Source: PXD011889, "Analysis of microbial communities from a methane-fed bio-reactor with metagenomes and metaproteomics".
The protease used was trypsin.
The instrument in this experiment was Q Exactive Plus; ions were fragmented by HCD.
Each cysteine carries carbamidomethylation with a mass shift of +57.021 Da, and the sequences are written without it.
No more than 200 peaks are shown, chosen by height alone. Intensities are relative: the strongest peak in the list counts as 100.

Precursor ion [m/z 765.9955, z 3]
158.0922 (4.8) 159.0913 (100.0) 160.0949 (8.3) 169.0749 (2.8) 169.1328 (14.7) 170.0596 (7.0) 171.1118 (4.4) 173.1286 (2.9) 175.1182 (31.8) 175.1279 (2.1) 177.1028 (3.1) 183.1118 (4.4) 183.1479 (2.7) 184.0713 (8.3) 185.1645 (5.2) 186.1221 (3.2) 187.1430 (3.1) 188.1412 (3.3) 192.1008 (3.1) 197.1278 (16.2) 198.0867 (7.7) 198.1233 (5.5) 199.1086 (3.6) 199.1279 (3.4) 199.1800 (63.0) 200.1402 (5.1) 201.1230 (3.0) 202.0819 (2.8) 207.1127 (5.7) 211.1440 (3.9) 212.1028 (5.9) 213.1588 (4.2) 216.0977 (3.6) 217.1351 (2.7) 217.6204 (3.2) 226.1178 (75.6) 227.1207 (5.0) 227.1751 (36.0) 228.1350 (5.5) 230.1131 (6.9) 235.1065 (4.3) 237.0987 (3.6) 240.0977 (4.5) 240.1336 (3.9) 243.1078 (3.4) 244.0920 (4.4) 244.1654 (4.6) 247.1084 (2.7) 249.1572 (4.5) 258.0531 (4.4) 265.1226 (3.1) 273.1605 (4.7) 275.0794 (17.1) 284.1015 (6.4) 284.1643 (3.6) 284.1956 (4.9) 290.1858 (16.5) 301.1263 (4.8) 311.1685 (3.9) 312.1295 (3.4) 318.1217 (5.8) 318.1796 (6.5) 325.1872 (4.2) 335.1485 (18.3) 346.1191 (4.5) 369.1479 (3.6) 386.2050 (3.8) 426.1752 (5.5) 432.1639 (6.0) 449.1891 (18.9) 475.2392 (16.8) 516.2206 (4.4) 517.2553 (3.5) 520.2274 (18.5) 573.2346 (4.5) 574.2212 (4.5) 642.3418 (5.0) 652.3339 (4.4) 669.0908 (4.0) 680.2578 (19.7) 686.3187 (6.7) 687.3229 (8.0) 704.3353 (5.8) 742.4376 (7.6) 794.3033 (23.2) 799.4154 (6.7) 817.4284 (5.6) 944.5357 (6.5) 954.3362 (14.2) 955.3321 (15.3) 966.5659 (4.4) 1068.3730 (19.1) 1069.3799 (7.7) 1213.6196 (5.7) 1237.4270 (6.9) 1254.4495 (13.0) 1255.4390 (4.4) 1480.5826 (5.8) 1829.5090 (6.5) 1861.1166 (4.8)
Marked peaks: 175.1182 [y1] | 335.1485 [y2] | 449.1891 [y3] | 520.2274 [y4] | 680.2578 [y5] | 794.3033 [y6] | 954.3362 [y7] | 1068.3730 [y8] | 1254.4495 [y9] | 227.1751 [b2] | 284.1956 [b3] | 158.0922 [y1-NH3] | 318.1217 [y2-NH3] | 432.1639 [y3-NH3] | 1237.4270 [y9-NH3] | 652.3339 [b9-H2O] | 199.1800 [a2] | 171.1118 [internal LG] | 184.0713 [internal GSG-H2O] | 198.0867 [internal SGA-H2O] | 198.1233 [internal PQ-CO] | 202.0819 [internal GSG] | 216.0977 [internal SGA] | 226.1178 [internal PQ] | 243.1078 [internal GAGG] | 275.0794 [internal NC] | 301.1263 [internal WN] | 346.1191 [internal NCA] | 159.0913 [immonium W] | 160.0949 [immonium W isotope] | 227.1207 [internal PQ isotope] | 955.3321 [y7 isotope] | 1069.3799 [y8 isotope]
Peptide matches:
- ILGSGAGGGFPQWNCNCANCR (99%)
Modified residues: only the fixed ones
Cleavages seen: 11 of 20
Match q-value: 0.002
Observed mass: 2294.965 Da
Order not shown by the fragments: S4-Q12